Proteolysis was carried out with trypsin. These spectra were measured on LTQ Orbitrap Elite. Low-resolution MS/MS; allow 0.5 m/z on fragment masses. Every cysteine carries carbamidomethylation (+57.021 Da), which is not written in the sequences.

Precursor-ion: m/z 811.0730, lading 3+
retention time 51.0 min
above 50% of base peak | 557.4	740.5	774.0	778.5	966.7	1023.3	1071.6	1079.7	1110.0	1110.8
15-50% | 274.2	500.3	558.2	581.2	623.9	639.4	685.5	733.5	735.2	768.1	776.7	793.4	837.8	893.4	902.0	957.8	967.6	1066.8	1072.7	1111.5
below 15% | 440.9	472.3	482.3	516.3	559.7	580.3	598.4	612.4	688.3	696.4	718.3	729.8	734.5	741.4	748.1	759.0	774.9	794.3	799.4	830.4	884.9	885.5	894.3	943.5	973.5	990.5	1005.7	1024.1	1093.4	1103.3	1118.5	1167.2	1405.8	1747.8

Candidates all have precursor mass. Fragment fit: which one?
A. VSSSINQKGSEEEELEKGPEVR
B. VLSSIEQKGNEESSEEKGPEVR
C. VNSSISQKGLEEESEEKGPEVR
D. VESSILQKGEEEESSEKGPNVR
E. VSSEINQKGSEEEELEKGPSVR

It's B: VLSSIEQKGNEESSEEKGPEVR. How many b and y ions match? 10 for A, 18 for B, 11 for C, 11 for D and 10 for E.

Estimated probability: 99%
Annotation:
mz,ion
274.2,y2
482.3,b5-H2O or y4-H2O
500.3,y4 or b5
557.4,y5
558.2,y5 iso1
623.9,y11++
685.5,y6
688.3,y12++
740.5,y20+++
774.0,y14++
778.5,y21+++
837.8,y15++
885.5,b8
902.0,y16++
943.5,y8
966.7,y17++ or b18++
1023.3,y18++
1066.8,y19++
1079.7,b20++
1110.0,y20++